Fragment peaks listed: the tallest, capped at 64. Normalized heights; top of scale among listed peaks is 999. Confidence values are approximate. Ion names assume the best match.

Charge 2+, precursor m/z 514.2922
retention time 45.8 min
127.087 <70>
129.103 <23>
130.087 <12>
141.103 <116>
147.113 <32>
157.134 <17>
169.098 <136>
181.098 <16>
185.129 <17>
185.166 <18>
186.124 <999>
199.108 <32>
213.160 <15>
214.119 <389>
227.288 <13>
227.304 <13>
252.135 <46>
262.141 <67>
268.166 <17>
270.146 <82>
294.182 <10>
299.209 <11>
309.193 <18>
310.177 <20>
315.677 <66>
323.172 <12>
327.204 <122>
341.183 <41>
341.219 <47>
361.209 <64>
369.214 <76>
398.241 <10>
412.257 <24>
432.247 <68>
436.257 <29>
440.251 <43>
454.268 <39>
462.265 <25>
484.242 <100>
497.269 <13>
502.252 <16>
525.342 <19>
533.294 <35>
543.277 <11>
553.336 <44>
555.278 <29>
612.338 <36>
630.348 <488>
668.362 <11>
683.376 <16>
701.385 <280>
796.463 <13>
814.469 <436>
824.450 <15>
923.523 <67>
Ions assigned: y1-18 = 129.103 | y1-17 = 130.087 | internal AP-28 = 141.103 | y1 = 147.113 | internal LA-28 = 157.134 | internal AP = 169.098 | internal PT-18 = 181.098 | internal LA = 185.129 | internal VL-28 = 185.166 | a2 = 186.124 | internal PT = 199.108 | internal VL = 213.160 | b2 = 214.119 | internal APT-18 = 252.135 | y2 = 262.141 | internal APT = 270.146 | a3 = 299.209 | b3-18 = 309.193 | b3-17 = 310.177 | y6^2+ = 315.677 | b3 = 327.204 | internal APTA = 341.183 | y3 = 361.209 | internal PTAV = 369.214 | b4 = 398.241 | y4 = 432.247 | internal PTAVD = 484.242 | y5 = 533.294 | y6-18 = 612.338 | y6 = 630.348 | y7-18 = 683.376 | y7 = 701.385 | y8-18 = 796.463 | y8 = 814.469
Best hit: NVLAPTAVDK
Posterior probability: 99%
Modified residues: none
Calculated monoisotopic mass: 1026.5710 Da
Cleavages seen: 8 of 9
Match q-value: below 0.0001

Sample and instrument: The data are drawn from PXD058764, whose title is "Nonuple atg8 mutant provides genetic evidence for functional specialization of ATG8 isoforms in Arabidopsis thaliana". Taxon: Arabidopsis thaliana. Sample conditions: strain: Col-0; material: seedlings, 7-day-old; extract: streptavidin pull-down of biotinylated proteins, on-bead trypsin digest. Proteins were subjected to digestion with trypsin. Note that the data were acquired on Orbitrap Exploris 480 with HCD fragmentation.